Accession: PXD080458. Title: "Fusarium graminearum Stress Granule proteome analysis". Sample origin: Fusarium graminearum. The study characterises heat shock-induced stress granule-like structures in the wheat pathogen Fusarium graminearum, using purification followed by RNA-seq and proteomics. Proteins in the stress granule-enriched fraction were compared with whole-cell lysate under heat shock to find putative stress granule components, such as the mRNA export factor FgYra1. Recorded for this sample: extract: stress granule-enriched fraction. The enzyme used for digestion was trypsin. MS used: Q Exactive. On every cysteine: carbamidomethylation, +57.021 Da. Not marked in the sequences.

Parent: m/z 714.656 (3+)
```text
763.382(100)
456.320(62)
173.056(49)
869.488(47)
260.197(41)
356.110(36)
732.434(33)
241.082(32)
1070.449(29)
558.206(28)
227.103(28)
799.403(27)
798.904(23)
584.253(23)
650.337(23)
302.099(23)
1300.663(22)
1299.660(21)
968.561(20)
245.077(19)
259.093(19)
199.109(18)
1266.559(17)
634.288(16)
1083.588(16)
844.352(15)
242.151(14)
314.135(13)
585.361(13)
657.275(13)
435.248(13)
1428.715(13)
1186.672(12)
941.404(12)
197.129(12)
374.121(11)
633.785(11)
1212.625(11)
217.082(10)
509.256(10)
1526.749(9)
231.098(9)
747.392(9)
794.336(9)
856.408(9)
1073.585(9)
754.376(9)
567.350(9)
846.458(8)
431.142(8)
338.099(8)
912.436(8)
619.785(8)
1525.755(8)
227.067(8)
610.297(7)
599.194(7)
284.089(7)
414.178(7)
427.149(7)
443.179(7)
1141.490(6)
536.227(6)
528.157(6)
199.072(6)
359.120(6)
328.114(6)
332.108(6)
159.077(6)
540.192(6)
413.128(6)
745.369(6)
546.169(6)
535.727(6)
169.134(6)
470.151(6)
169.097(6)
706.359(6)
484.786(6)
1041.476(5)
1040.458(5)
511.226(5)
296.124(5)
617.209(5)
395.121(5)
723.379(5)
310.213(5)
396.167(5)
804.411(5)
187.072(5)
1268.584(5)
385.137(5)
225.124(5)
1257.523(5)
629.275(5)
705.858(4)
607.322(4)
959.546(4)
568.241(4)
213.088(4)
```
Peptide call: GDEEDAPESEDVHFEPVIK
Conf.: 99%
Theoretical neutral mass: 2140.9437 Da
Source protein: RanBD1 domain-containing protein (FUG_LOCUS133134, A0A4E9DW41)
Stretches of unproven order: G1-D2, P16-V17, I18-K19
Matched peaks: 260.197 (y2 +IK) | 456.320 (y4 +PV) | 585.361 (y5 +E) | 732.434 (y6 +F) | 869.488 (y7 +H) | 435.248 (y7(2+)) | 968.561 (y8 +V) | 484.786 (y8(2+)) | 1083.588 (y9 +D) | 1212.625 (y10 +E) | 1299.660 (y11 +S) | 650.337 (y11(2+)) | 1428.715 (y12 +E) | 1525.755 (y13 +P) | 763.382 (y13(2+)) | 798.904 (y14(2+) +A) | 856.408 (y15(2+) +D) | 173.056 (b2 +GD) | 302.099 (b3 +E) | 431.142 (b4 +E) | 546.169 (b5 +D) | 617.209 (b6 +A) | 567.350 (y5-H2O) | 705.858 (y12-H2O(2+)) | 754.376 (y13-H2O(2+)) | 912.436 (y16-NH3(2+)) | 284.089 (b3-H2O) | 413.128 (b4-H2O) | 528.157 (b5-H2O) | 599.194 (b6-H2O) | 159.077 (DA-CO internal) | 169.097 (AP internal) | 169.134 (PV-CO internal) | 187.072 (DA internal) | 197.129 (PV internal) | 199.072 (ES-H2O internal) | 199.109 (PE-CO internal) | 217.082 (ES internal) | 227.067 (DE-H2O internal) | 227.103 (PE internal) | 231.098 (EE-CO internal) | 241.082 (EE-H2O internal) | 245.077 (DE internal) | 259.093 (EE internal) | 296.124 (PES-H2O internal) | 310.213 (PVI internal) | 314.135 (PES internal) | 332.108 (SED internal) | 356.110 (DEE-H2O internal) | 374.121 (DEE internal) | 396.167 (HFE-H2O internal) | 414.178 (HFE internal) | 443.179 (PESE internal) | 558.206 (PESED internal) | 657.275 (PESEDV internal) | 706.359 (y12-H2O(2+) iso1) | 799.403 (y14(2+) iso1) | 1300.663 (y11 iso1) | 1526.749 (y13 iso1)